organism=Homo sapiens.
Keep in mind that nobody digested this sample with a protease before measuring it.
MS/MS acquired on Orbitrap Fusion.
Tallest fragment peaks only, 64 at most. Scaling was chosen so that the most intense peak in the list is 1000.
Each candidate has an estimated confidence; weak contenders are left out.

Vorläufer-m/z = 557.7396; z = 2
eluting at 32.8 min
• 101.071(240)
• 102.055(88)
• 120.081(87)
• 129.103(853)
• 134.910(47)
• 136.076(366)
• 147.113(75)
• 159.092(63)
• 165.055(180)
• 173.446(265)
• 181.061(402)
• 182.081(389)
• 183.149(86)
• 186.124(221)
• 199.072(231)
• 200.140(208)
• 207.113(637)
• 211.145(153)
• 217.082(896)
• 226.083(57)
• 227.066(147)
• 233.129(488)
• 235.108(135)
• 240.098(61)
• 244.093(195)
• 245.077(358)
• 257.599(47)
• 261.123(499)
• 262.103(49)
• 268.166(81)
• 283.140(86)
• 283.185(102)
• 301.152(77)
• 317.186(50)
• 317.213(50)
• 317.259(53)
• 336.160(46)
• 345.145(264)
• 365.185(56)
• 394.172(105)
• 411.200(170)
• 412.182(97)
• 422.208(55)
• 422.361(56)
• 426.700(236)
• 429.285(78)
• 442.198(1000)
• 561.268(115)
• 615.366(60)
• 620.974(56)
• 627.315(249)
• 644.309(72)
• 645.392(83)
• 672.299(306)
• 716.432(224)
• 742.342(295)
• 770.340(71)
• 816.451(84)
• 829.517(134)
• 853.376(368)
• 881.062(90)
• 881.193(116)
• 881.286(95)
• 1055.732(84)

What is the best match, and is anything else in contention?
DEQDGKPYY [confident, 99%]

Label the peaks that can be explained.
y(3) at 442.198, a(2) at 217.082, y(1) at 182.081, y(7)-NH3 at 853.376, Y immonium at 136.076, b(2) at 245.077, y(6) at 742.342, y(2) at 345.145, y(5) at 627.315, Q immonium at 101.071, y(7)-H2O++ at 426.700, b(2)-H2O at 227.066, E immonium at 102.055, int(DGK) at 301.152, b(7) at 770.340

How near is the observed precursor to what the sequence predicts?
Referenced to the computed m/z of 557.7380, the error is +2.8 ppm.

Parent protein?
GATA zinc finger domain-containing protein 1 (GATAD1, Q8WUU5), residues 159 to 167.